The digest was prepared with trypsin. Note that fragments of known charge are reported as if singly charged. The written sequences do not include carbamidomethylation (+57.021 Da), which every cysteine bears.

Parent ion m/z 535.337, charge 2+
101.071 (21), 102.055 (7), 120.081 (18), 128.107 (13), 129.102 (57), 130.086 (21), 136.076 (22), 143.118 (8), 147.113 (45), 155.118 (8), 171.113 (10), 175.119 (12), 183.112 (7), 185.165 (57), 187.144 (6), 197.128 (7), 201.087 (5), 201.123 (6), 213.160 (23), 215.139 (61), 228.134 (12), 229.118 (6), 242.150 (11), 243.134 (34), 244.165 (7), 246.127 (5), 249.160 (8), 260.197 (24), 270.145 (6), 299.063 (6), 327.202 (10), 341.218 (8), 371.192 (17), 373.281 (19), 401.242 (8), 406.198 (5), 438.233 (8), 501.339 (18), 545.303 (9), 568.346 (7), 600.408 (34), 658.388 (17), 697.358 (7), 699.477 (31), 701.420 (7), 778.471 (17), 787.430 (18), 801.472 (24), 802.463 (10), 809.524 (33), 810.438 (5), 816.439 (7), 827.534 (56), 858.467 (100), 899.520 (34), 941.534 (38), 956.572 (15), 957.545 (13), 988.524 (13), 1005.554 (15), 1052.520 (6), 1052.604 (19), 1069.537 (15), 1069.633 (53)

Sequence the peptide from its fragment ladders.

From precursor m/z 535.337 and charge 2+, the neutral mass comes to 1068.659 Da.

In the y series, reading runs from the C-terminus and begins at water plus a proton (19.018):
y1 147.113: +128.095 = K
y2 260.197: +113.084 = L/I
y3 373.281: +113.084 = L/I
y4 501.339: +128.058 = Q
y5 600.408: +99.069 = V
y6 699.477: +99.069 = V
y7 827.534: +128.057 = Q
y8 956.572: +129.038 = E
From the last y ion to the intact peptide (MH+): 113.09 = L/I

Series: b; read from: N-terminus; start: a proton (1.007):
b2 243.134: +242.127 = a mass that would fit E + L/I, or K + N
b3 371.192: +128.058 = Q

The peptide in the match is LEQVVQIIK, at 1068.654 Da by calculation. Note that the steps do not separate L from I.

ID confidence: 99%
Peak identities: y1 147.113 | y2 260.197 | y3 373.281 | y4 501.339 | y5 600.408 | y6 699.477 | y7 827.534 | y8 956.572 | b2 243.134 | b3 371.192 | y1-H2O 129.102 | y1-NH3 130.086 | a2 215.139 | internal QVV 327.202 | internal VQI 341.218 | imm Q 101.071 | imm E 102.055